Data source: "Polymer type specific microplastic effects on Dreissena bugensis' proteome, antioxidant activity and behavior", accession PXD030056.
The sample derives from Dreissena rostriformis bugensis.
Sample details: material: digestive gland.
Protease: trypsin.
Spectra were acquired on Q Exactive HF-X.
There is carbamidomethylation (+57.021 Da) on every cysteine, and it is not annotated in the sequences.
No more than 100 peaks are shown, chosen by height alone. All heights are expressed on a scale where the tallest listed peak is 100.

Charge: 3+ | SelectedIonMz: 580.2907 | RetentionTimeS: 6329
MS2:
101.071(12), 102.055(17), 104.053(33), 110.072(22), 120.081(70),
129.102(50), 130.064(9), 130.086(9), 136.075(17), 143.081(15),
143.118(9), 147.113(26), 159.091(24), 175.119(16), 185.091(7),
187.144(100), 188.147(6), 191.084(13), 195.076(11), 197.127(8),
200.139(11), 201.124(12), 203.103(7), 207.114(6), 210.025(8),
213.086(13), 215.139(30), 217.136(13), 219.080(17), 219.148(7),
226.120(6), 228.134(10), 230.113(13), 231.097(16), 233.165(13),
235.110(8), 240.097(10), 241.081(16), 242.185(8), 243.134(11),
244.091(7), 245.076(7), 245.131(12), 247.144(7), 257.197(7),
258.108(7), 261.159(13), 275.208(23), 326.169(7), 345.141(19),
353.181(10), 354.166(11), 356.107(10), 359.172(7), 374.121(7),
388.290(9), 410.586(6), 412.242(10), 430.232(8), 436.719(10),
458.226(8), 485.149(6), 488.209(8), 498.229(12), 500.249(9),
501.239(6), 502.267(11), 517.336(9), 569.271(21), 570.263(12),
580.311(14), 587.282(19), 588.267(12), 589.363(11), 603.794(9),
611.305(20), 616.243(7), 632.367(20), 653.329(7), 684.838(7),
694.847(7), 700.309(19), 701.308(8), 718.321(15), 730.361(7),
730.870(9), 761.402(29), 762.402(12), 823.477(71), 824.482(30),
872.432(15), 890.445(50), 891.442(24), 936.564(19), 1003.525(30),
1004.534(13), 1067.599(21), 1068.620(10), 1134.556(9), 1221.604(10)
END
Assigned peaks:
101.071: a(1)
102.055: imm. E
104.053: imm. M
120.081: imm. F
129.102: y(1)-H2O
130.086: y(1)-NH3
147.113: y(1)
230.113: a(2)
240.097: b(2)-H2O
241.081: b(2)-NH3
257.197: y(2)-H2O
258.108: b(2)
275.208: y(2)
353.181: b(3)-H2O
354.166: b(3)-NH3
356.107: int EED-H2O
374.121: int EED
388.290: y(3)
436.719: y(7)-H2O++
500.249: b(4)-H2O
501.239: b(4)-NH3
502.267: y(8)++
517.336: y(4)
587.282: b(5)-H2O
588.267: b(5)-NH3
611.305: y(10)++
632.367: y(5)
684.838: y(11)++
718.321: b(6)-H2O
761.402: y(6)
762.402: y(6) isotope
872.432: y(7)-H2O
890.445: y(7)
891.442: y(7) isotope
1003.525: y(8)
1004.534: y(8) isotope
1134.556: y(9)
1221.604: y(10)
Proposed peptide: QELFSMLEEDELKK
P(correct): 0.99
Modified residues: none
Molecular formula: C76H123N17O27S
Monoisotopic mass: 1737.8495 Da
Precursor mass error: +0.4 ppm
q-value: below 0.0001
Protein: ADP-ribosylation factor-like protein 1 (DPMN_009550, A0A9D4S059)